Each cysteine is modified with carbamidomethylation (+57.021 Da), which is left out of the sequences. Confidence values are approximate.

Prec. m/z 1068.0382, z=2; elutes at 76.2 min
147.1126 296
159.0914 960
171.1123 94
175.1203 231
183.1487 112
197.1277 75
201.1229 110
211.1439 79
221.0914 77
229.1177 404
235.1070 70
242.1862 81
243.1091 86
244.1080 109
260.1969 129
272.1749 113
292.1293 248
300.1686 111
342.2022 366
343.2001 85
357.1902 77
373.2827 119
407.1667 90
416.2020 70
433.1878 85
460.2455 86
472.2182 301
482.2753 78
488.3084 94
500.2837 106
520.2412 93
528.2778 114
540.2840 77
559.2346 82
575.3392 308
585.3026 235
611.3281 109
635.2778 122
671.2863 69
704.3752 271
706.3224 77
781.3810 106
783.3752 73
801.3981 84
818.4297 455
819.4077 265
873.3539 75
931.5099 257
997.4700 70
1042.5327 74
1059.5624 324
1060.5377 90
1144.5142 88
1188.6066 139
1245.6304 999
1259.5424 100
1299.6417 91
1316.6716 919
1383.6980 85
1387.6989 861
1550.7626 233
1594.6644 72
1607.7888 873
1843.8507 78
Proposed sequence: LDLWGYAAGEQLNESDLLK, probability 99%
Modifications: none
Molecular formula: C96H147N23O32
Theoretical neutral mass: 2134.0582 Da
Bonds covered: 17 of 18
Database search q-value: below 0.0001
Protein: Methionine synthase (PTTT1_LOCUS31673, A0A8J9X531)
Taxon: Phaeodactylum tricornutum
Precursor neutral mass: 2134.062 Da
Interpreted peaks:
147.1126 296 y1
159.0914 960 Imm-W
171.1123 94 ?
175.1203 231 ?
183.1487 112 ?
197.1277 75 ?
201.1229 110 a2
211.1439 79 ?
221.0914 77 int(GY)
229.1177 404 b2
235.1070 70 int(YA)
242.1862 81 y2-H2O
243.1091 86 ?
244.1080 109 int(WG)
260.1969 129 y2
272.1749 113 int(LW-CO)
292.1293 248 int(GYA)
300.1686 111 int(LW)
342.2022 366 b3
343.2001 85 ?
357.1902 77 int(LWG)
373.2827 119 y3
407.1667 90 ?
416.2020 70 ?
433.1878 85 ?
460.2455 86 ?
472.2182 301 int(DLWG)
482.2753 78 ?
488.3084 94 y4
500.2837 106 a4
520.2412 93 ?
528.2778 114 b4
540.2840 77 ?
559.2346 82 ?
575.3392 308 y5
585.3026 235 b5
611.3281 109 ?
635.2778 122 ?
671.2863 69 ?
704.3752 271 y6
706.3224 77 ?
781.3810 106 ?
783.3752 73 ?
801.3981 84 b7-H2O
818.4297 455 y7
819.4077 265 b7
873.3539 75 ?
931.5099 257 y8
997.4700 70 ?
1042.5327 74 y9-NH3
1059.5624 324 y9
1060.5377 90 ?
1144.5142 88 ?
1188.6066 139 y10
1245.6304 999 y11
1259.5424 100 ?
1299.6417 91 b12-H2O
1316.6716 919 y12
1383.6980 85 ?
1387.6989 861 y13
1550.7626 233 y14
1594.6644 72 ?
1607.7888 873 y15
1843.8507 78 ?

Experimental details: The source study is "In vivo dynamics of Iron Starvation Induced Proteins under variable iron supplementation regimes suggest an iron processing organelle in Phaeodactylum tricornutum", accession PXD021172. The sample was prepared from Phaeodactylum tricornutum. Experimental condition: material: cells. Protease used: trypsin. The mass spectrometer was Q Exactive Plus.